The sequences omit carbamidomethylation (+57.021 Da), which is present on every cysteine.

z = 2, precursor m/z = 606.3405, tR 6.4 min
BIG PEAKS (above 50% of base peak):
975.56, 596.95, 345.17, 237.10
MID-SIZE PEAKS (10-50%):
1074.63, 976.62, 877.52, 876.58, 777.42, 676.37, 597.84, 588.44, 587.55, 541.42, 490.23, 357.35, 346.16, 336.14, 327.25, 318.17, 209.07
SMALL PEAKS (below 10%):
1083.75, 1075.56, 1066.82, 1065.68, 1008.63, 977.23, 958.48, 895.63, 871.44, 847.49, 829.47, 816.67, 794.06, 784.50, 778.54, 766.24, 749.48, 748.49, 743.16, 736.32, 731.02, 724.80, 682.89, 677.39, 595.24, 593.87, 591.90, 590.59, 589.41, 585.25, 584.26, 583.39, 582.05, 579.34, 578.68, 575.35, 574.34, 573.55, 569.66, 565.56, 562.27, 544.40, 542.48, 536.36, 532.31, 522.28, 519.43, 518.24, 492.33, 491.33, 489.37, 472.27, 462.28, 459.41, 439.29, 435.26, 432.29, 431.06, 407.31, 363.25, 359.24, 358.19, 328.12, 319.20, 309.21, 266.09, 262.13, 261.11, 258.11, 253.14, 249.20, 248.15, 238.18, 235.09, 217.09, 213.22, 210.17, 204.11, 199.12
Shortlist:
1. HVVVTGGTSGIGK 0.99
Modified residues: none
Molecular formula: C52H90N16O17
Theoretical neutral mass: 1210.6670 Da
Explained intensity: 51%
Bonds covered: 7 of 12
Taxon: Trypanosoma brucei
Neutral mass: 1210.666 Da
Residues the ladder does not order: T8-I11, G12-K13
Peak annotations: y11 at 975.56; parent-H2O^2+ at 596.95; b2 at 237.10; y10 at 876.58; y11 iso1 at 976.62; b3-H2O at 318.17; a2 at 209.07; y9 at 777.42; y8 at 676.37; b3 at 336.14; y10 iso1 at 877.52; y12 at 1074.63; y9 iso1 at 778.54; b11 at 1008.63; y8 iso1 at 677.39; b4 at 435.26; b5 at 536.36; b6-H2O at 575.35; y2 at 204.11; y12 iso1 at 1075.56; y6 at 562.27; y11-NH3 at 958.48; b5-H2O at 518.24; y6-H2O at 544.40; a4 at 407.31

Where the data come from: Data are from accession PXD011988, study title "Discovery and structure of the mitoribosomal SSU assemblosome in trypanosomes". The material is from Trypanosoma brucei brucei TREU927. The sample: strain: TREU927; material: affinity-purified mitoribosomal small subunit assembly intermediate. Proteins were digested with trypsin. The instrument in this experiment was LTQ Orbitrap Elite. Fragment tolerance: 0.5 m/z.